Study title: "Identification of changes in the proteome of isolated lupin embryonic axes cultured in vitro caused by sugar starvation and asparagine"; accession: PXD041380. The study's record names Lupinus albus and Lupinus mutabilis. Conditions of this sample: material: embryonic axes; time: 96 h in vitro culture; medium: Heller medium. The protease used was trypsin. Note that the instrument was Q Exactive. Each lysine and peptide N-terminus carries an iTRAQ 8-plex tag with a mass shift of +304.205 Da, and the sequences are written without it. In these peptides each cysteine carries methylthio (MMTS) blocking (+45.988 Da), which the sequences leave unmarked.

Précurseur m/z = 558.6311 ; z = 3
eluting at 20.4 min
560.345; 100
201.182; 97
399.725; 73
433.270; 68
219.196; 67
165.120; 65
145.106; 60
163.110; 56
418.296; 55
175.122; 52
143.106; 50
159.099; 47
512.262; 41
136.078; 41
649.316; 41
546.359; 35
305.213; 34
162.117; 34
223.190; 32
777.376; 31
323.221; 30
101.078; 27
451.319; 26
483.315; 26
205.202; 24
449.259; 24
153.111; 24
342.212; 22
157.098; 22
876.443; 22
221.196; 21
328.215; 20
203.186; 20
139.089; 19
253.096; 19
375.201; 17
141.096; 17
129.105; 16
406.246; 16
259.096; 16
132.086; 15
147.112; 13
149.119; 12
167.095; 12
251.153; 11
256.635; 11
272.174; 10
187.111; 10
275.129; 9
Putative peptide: QLHDVQHHAER
Confidence: 0.99
Other contenders: none found
Modifications: only the fixed ones
Chemical formula: C64[13C]7H112N25[15N]O21
Share of listed intensity explained: 29%
Peak labels: 175.122 = y1+, 256.635 = y4++, 305.213 = whole tag, 342.212 = b3++, 375.201 = y3+, 399.725 = b4++, 433.270 = b1+, 449.259 = b5++, 512.262 = y4+, 546.359 = b2+, 649.316 = y5+, 777.376 = y6+, 876.443 = y7+